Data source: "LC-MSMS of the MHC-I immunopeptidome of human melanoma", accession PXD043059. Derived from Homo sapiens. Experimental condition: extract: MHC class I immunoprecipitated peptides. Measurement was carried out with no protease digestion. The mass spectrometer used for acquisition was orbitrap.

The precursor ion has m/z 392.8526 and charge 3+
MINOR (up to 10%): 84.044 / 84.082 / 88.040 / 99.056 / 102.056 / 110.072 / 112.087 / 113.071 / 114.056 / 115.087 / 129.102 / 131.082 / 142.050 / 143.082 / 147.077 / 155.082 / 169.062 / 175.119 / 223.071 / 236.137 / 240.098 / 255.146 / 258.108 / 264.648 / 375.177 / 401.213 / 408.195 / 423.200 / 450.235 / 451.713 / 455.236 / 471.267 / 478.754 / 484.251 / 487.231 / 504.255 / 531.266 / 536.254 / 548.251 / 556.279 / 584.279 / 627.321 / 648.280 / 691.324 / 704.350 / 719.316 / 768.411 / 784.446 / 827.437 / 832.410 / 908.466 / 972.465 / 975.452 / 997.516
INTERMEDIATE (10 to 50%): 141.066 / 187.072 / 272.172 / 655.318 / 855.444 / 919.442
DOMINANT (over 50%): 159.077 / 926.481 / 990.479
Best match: DAASQRM[Oxidation]EPR
Assignment confidence: almost certain, 99%
Could also be: n/a
Elemental formula: C45H77N17O18S | Precursor mass error: +0.6 ppm | Share of listed intensity explained: 80% | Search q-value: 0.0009 | Source protein: HLA class I histocompatibility antigen, A alpha chain (HLA-A, P04439) | Position in protein: 63-72 | Organism: Homo sapiens | Residues whose order the peaks leave open: none
Fragment assignments: 84.044 [imm. E-18], 88.040 [a1], 102.056 [imm. E], 112.087 [imm. R-17], 115.087 [int(AA-28)], 143.082 [int(AA)], 159.077 [a2], 169.062 [b2-18], 175.119 [y1], 187.072 [b2], 240.098 [b3-18], 255.146 [y2-17], 258.108 [b3], 272.172 [y2], 401.213 [y3], 408.195 [y6-17^2+], 451.713 [y7-17^2+], 484.251 [y4-64], 487.231 [y8-17^2+], 531.266 [y9^2+], 548.251 [y4], 704.350 [y5], 768.411 [y6-64], 832.410 [y6], 855.444 [y7-64], 919.442 [y7], 926.481 [y8-64], 972.465 [y8-18], 990.479 [y8], 997.516 [y9-64]